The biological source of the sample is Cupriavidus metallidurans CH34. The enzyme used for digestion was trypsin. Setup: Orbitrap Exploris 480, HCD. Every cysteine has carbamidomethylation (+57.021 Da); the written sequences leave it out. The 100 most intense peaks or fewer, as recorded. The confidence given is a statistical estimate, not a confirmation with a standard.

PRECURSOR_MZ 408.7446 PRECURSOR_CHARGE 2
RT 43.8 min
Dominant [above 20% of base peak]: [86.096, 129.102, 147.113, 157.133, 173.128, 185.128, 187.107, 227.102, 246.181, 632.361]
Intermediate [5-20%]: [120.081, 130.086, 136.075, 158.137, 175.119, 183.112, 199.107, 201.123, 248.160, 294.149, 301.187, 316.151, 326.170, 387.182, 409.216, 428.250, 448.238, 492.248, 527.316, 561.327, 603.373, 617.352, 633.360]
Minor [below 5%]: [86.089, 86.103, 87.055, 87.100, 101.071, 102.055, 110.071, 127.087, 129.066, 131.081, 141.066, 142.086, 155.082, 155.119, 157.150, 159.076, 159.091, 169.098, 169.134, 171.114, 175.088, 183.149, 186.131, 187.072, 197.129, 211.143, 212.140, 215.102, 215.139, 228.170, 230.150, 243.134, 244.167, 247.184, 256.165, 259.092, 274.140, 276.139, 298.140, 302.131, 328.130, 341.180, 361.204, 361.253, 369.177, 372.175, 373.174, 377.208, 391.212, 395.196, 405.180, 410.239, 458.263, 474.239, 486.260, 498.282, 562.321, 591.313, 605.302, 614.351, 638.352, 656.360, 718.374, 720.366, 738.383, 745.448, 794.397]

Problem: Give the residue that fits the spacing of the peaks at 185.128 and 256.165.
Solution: The peaks are 71.037 apart, matching alanine (A) with residue mass 71.037.

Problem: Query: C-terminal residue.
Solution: Lysine (K)

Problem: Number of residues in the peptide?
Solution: It has 8 residues.

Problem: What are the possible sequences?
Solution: ALALSDVK
Confidence in the match: 99%

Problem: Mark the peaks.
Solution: 147.113 -> y(1) | 246.181 -> y(2) | 361.204 -> y(3) | 448.238 -> y(4) | 561.327 -> y(5) | 632.361 -> y(6) | 745.448 -> y(7) | 185.128 -> b(2) | 256.165 -> b(3) | 129.102 -> y(1)-H2O | 130.086 -> y(1)-NH3 | 614.351 -> y(6)-H2O | 157.133 -> a(2) | 228.170 -> a(3) | 173.128 -> internal LS-CO | 183.112 -> internal LS-H2O | 187.107 -> internal DV-CO | 201.123 -> internal LS | 215.102 -> internal DV | 298.140 -> internal LSD-H2O | 316.151 -> internal LSD | 86.096 -> immonium L/I | 87.100 -> immonium L/I iso1 | 158.137 -> a(2) iso1 | 186.131 -> b(2) iso1 | 247.184 -> y(2) iso1 | 633.360 -> y(6) iso1

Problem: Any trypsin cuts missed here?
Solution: The peptide contains none.

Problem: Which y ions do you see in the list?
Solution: y1, y2, y3, y4, y5, y6 and y7.

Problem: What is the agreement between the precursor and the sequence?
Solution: The calculated m/z is 408.7449, so the error is -0.8 ppm.

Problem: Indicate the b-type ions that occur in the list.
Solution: b2 and b3.